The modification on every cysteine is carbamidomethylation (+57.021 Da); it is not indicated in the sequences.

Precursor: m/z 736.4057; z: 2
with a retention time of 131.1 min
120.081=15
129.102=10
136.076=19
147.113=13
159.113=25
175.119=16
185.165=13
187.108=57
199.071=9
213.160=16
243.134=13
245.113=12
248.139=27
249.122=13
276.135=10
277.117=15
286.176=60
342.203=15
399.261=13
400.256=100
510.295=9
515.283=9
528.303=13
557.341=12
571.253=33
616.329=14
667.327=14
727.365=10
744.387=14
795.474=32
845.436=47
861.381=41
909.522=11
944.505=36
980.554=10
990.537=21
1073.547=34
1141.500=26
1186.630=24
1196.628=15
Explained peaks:
mz,ion
147.113,y1 +K
400.256,y4 +PGV
515.283,y5 +D
616.329,y6 +T
744.387,y7 +Q
845.436,y8 +T
944.505,y9 +V
1073.547,y10 +E
1186.630,y11 +L
187.108,b2 +SV
286.176,b3 +V
399.261,b4 +L
528.303,b5 +E
129.102,y1-H2O
727.365,y7-NH3
510.295,b5-H2O
159.113,a2
185.165,internal-VL-CO
213.160,internal-VL
243.134,internal-LE
342.203,internal-VLE
Assignment: SVVLEVTQTDPGVK
Probability correct: 99%
Modified residues: none
Calculated mass: 1470.7930 Da
Mass error: +2.6 ppm
Bond coverage: 10 of 13
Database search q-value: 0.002
Peptide ends: one end was not made by the enzyme
Residues the ladder does not order: S1-V2, P11-V13

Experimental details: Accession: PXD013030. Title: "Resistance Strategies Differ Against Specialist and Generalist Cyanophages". Sample conditions: organism: Synechococcus; treatment: cyanophage infection. The proteins underwent trypsin digestion. Mass spectrometer: Q Exactive. Fragmentation method: HCD.